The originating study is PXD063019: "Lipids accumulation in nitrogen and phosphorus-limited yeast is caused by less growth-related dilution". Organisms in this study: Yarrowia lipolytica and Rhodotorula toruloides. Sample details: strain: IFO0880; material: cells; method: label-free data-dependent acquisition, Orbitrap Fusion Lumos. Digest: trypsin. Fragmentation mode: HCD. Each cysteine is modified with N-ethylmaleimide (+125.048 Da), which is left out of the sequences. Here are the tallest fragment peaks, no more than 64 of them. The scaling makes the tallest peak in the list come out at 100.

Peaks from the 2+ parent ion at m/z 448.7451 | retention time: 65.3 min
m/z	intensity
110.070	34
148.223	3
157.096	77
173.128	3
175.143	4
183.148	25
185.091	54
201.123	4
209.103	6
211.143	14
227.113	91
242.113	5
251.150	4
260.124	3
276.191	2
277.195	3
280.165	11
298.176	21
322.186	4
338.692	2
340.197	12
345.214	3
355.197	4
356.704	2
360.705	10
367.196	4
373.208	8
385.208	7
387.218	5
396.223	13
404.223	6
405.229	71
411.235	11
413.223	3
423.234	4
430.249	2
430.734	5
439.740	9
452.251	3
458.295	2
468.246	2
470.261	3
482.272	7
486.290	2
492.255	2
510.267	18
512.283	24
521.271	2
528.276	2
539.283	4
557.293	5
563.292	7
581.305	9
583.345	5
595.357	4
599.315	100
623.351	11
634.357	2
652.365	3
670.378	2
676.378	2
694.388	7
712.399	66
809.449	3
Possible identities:
1) SPLSTAIHA - 0.99
PTMs: none | Formula: C39H65N11O13 | Share of listed intensity explained: 87% | Backbone bonds with an ion: 8 of 8 | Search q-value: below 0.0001 | Observed mass: 895.476 Da | Cleavage: one end was not made by the enzyme | Order not shown by the fragments: none
Labelled peaks:
110.07	imm H
157.10	a2
173.13	internal LS-CO
183.15	internal PL-CO
185.09	b2
201.12	internal LS
209.10	y2-H2O
211.14	internal PL
227.11	y2
242.11	internal STA-H2O
251.15	internal IH
260.12	internal STA
280.17	b3-H2O
298.18	b3
322.19	y3-H2O
340.20	y3
356.70	y7²⁺
367.20	b4-H2O
373.21	internal LSTA
385.21	b4
396.22	y8-H2O²⁺
404.22	b8²⁺
405.23	y8²⁺
411.24	y4
423.23	internal TAIH
439.74	parent-H2O²⁺
468.25	b5-H2O
470.26	internal PLSTA
512.28	y5
539.28	b6-H2O
557.29	b6
581.31	y6-H2O
583.35	internal PLSTAI
599.32	y6
652.37	b7-H2O
670.38	b7
694.39	y7-H2O
712.40	y7
809.45	y8